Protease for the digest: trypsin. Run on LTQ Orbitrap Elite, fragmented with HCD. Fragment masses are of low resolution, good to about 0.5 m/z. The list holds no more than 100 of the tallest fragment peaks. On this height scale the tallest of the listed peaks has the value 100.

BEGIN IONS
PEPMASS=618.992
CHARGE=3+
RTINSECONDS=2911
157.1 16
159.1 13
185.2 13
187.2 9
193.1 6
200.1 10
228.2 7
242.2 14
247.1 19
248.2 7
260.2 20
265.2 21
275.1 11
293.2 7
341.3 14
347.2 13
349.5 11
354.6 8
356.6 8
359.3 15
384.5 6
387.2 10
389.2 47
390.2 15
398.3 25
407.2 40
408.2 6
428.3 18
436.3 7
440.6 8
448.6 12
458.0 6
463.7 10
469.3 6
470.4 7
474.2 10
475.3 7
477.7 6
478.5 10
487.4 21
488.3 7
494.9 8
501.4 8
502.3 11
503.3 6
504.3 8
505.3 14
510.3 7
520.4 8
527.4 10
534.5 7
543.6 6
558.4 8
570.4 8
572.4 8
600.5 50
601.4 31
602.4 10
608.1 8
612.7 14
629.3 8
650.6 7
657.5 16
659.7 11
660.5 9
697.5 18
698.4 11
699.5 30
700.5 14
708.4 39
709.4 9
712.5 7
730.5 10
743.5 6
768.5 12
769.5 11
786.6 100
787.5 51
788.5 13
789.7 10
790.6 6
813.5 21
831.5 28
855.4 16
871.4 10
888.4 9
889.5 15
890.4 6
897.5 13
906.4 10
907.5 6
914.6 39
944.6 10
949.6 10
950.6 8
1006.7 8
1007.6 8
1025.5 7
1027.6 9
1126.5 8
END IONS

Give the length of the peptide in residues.
Its length is 17 residues.

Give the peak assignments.
| m/z | ion |
|---|---|
| 260.2 | y2 +IK |
| 359.3 | y3 +V |
| 487.4 | y4 +Q |
| 600.5 | y5 +L |
| 699.5 | y6 +V |
| 786.6 | y7 +S |
| 949.6 | y8 +Y |
| 1006.7 | y9 +G |
| 293.2 | b2 +EY |
| 407.2 | b3 +N |
| 520.4 | b4 +L |
| 906.4 | b9 |
| 242.2 | y2-H2O |
| 341.3 | y3-H2O |
| 469.3 | y4-H2O |
| 470.4 | y4-NH3 |
| 275.1 | b2-H2O |
| 389.2 | b3-H2O |
| 502.3 | b4-H2O |
| 888.4 | b9-H2O |
| 265.2 | a2 |
| 408.2 | b3 iso1 |
| 488.3 | y4 iso1 |
| 700.5 | y6 iso1 |
| 787.5 | y7 iso1 |
| 907.5 | b9 iso1 |

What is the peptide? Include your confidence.
1) EYNLGTGNGYSVLQVIK	0.99